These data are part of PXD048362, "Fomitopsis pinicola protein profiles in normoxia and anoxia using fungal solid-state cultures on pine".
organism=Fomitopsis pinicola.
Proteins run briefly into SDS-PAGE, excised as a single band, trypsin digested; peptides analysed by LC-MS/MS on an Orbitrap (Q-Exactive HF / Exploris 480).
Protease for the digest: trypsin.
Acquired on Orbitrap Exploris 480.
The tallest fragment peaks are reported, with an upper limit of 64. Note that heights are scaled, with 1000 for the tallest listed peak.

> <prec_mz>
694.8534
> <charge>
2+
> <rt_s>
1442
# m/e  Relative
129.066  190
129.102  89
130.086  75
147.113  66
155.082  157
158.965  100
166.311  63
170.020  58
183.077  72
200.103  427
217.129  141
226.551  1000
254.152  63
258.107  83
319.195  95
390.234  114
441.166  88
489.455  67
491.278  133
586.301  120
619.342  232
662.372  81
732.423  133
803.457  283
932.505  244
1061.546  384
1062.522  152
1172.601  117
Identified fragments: y1+ at 147.113, y3+ at 319.195, y4+ at 390.234, y5+ at 491.278, y6+ at 619.342, y7+ at 732.423, y8+ at 803.457, y9+ at 932.505, y10+ at 1061.546, b2+ at 129.066, b3+ at 200.103, y1-H2O+ at 129.102, y1-NH3+ at 130.086, y11-H2O++ at 586.301, int. QE at 258.107
Peptide: GAAQEEAIQTATAK
Match probability: 99%
Next best: none found
PTMs: none; Formula: C57H97N17O23; Theoretical neutral mass: 1387.6943 Da; Mass error: -1.5 ppm; Matched intensity: 55%; Backbone bonds with an ion: 11 of 13; Protein: FACT complex subunit (FOMPIDRAFT_1163429, S8FPE1); Order not shown by the fragments: G1-A2, T12-A13